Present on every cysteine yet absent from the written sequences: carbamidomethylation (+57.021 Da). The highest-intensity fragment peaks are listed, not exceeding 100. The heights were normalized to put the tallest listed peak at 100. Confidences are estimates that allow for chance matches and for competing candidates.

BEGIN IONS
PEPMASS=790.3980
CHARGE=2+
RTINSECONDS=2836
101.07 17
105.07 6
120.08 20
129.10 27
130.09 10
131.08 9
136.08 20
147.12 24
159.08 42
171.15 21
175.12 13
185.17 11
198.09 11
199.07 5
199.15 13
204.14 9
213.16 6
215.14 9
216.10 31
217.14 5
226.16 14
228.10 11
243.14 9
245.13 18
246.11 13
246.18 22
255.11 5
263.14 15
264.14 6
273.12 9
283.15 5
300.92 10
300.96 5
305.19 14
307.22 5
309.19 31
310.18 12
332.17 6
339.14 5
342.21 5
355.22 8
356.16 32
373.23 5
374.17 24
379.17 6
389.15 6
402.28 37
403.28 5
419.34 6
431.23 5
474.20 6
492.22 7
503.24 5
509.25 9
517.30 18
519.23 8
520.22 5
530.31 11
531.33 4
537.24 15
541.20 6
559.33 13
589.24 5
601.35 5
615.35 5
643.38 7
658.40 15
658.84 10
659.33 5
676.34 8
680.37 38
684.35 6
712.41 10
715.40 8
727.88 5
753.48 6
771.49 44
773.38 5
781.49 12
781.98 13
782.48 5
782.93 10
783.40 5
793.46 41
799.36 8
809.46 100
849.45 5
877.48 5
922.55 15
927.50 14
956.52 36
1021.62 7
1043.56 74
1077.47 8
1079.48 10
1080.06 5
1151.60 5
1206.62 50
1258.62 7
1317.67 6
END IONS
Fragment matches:
mz,ion
147.12,y1 +K
246.18,y2 +V
402.28,y4 +GV
517.30,y5 +D
680.37,y6 +Y
793.46,y7 +L
956.52,y8 +Y
1043.56,y9 +S
1206.62,y10 +Y
159.08,b2 +TG
246.11,b3 +S
374.17,b4 +Q
537.24,b5 +Y
129.10,y1-H2O
130.09,y1-NH3
658.84,y11-H2O²⁺
659.33,y11-NH3²⁺
228.10,b3-H2O
356.16,b4-H2O
519.23,b5-H2O
520.22,b5-NH3
131.08,a2
509.25,a5
255.11,int GSQ-H2O
273.12,int GSQ
379.17,int SQY
101.07,imm(Q)
136.08,imm(Y)
Candidate: TGSQYSYLYDGVVK (confidence 99%)
Modified residues: none; Molecular formula: C72H106N16O24; Theoretical neutral mass: 1578.7566 Da; Error: +15.7 ppm; Matched intensity: 44%; Bonds covered: 11 of 13; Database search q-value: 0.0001; Organism: Brochothrix thermosphacta
Another precursor seems to contribute: KPFSVVIPPPNVTGK (2+, m/z 790.47): y2 204.14, b2 226.16, y3 305.19, b3 373.23, b5 559.33, y6 615.35, b6 658.40, y7 712.41, b7 771.49, y8 809.46, y9 922.55, y10 1021.62

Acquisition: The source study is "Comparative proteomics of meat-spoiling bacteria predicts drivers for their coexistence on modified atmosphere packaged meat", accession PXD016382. The sample: material: bacterial cells; medium: meat simulation medium; time: exponential growth phase. Proteins were subjected to digestion with trypsin. Which instrument and fragmentation? Q Exactive HF-X and HCD.